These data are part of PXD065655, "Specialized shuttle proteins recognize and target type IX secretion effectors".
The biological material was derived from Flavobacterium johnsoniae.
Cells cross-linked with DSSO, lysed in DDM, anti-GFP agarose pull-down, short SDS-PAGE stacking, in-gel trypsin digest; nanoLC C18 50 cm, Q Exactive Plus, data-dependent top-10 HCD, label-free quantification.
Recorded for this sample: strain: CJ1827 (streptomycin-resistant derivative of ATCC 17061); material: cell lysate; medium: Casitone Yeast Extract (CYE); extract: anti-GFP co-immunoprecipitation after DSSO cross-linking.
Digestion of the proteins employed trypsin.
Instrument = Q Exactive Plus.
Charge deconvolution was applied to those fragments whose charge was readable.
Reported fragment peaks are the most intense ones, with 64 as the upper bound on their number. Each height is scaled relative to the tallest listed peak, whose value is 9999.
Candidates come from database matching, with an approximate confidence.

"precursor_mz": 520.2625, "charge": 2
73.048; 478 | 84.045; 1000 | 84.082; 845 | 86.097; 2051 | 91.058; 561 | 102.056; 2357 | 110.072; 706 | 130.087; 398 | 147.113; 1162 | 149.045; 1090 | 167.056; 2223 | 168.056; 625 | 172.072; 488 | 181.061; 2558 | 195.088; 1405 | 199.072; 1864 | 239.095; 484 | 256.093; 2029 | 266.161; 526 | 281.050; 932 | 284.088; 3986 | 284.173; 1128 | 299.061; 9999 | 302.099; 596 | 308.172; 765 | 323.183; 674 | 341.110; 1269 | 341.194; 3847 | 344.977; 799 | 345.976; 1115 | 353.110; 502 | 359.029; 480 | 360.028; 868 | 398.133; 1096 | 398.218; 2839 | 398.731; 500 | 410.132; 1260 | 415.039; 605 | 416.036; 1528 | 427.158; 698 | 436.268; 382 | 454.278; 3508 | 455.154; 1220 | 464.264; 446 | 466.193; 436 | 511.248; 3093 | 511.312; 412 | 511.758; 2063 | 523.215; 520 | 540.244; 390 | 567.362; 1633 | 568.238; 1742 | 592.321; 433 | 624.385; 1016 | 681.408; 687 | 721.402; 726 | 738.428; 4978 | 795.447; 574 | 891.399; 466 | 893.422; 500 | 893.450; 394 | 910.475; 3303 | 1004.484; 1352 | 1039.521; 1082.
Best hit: ED[Carbamidomethyl]GNILGHK, probability 70%; something else, probability 30%
Neutral mass: 1038.510 Da
Assignments:
73.048; 478 ? | 84.045; 1000 imm. E-H2O | 84.082; 845 imm. K-NH3 | 86.097; 2051 imm. L/I | 91.058; 561 ? | 102.056; 2357 a1 | 110.072; 706 imm. H | 130.087; 398 y1-NH3 | 147.113; 1162 y1 | 149.045; 1090 ? | 167.056; 2223 ? | 168.056; 625 ? | 172.072; 488 internal GN | 181.061; 2558 ? | 195.088; 1405 internal GH | 199.072; 1864 ? | 239.095; 484 ? | 256.093; 2029 ? | 266.161; 526 y2-H2O | 281.050; 932 ? | 284.088; 3986 b2-H2O | 284.173; 1128 y2 | 299.061; 9999 ? | 302.099; 596 b2 | 308.172; 765 internal LGH | 323.183; 674 y3-H2O | 341.110; 1269 b3-H2O | 341.194; 3847 y3 | 344.977; 799 ? | 345.976; 1115 ? | 353.110; 502 ? | 359.029; 480 ? | 360.028; 868 ? | 398.133; 1096 ? | 398.218; 2839 ? | 398.731; 500 ? | 410.132; 1260 ? | 415.039; 605 ? | 416.036; 1528 ? | 427.158; 698 ? | 436.268; 382 y4-H2O | 454.278; 3508 y4 | 455.154; 1220 b4-H2O | 464.264; 446 ? | 466.193; 436 ? | 511.248; 3093 ? | 511.312; 412 ? | 511.758; 2063 ? | 523.215; 520 ? | 540.244; 390 ? | 567.362; 1633 y5 | 568.238; 1742 b5-H2O | 592.321; 433 ? | 624.385; 1016 ? | 681.408; 687 y6 | 721.402; 726 y7-NH3 | 738.428; 4978 y7 | 795.447; 574 ? | 891.399; 466 ? | 893.422; 500 b8 | 893.450; 394 y8-NH3 | 910.475; 3303 y8 | 1004.484; 1352 ? | 1039.521; 1082 precursor.